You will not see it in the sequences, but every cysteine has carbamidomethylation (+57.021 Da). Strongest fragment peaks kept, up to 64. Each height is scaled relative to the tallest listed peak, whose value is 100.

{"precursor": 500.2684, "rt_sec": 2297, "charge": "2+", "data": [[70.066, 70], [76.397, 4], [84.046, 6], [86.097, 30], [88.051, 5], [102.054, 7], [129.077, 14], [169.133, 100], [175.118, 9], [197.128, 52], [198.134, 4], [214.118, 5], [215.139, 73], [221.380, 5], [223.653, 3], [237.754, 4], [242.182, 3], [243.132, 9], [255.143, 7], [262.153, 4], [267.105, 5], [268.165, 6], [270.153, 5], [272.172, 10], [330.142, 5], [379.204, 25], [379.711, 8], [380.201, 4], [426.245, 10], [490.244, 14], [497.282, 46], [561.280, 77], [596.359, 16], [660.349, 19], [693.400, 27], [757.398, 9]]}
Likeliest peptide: EIPVAAM(ox)PR, probable, 90%; alternatively EIPVSAMPR, unlikely, 5%
Different peptides fit this precursor.
Molecular formula: C43H74N12O13S
Calculated monoisotopic mass: 998.5219 Da
Backbone bonds with an ion: 6 of 8
Protein match: Oxidoreductase, pyridine nucleotide-disulfide, class I (SPD_1415, A0A0H2ZMK9)
Protein positions: 358-366
Measured neutral mass: 998.522 Da
Fragment annotation under the best match: y1+ 175.118, y2+ 272.172, y4+ 490.244, y5+ 561.280, y6+ 660.349, y7+ 757.398, y7++ 379.204, b2+ 243.132, y2-NH3+ 255.143, y4-CH4SO+ 426.245, y5-CH4SO+ 497.282, y7-CH4SO+ 693.400, a1+ 102.054, a2+ 215.139, int PV-CO 169.133, int PV 197.128, int PVA 268.165, imm. P 70.066, imm. E-H2O 84.046, imm. L/I 86.097, int PV iso1 198.134

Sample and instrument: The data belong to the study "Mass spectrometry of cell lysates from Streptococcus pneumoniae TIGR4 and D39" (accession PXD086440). Organisms in this study: Streptococcus pneumoniae TIGR4 and Streptococcus pneumoniae D39. Filtered lysates separated on Superdex 75 SEC; fractions 4-5 concentrated (10 kDa cutoff), run on 12% SDS-PAGE, Coomassie-stained bands excised and trypsin-digested; LC-MS/MS on Q Exactive HF. Conditions of this sample: strain: D39; genotype: wild type; material: cell lysate; extract: size-exclusion fractions 4-5, >10 kDa, SDS-PAGE band. The peptides come from proteins digested with trypsin. Data acquired on Q Exactive HF.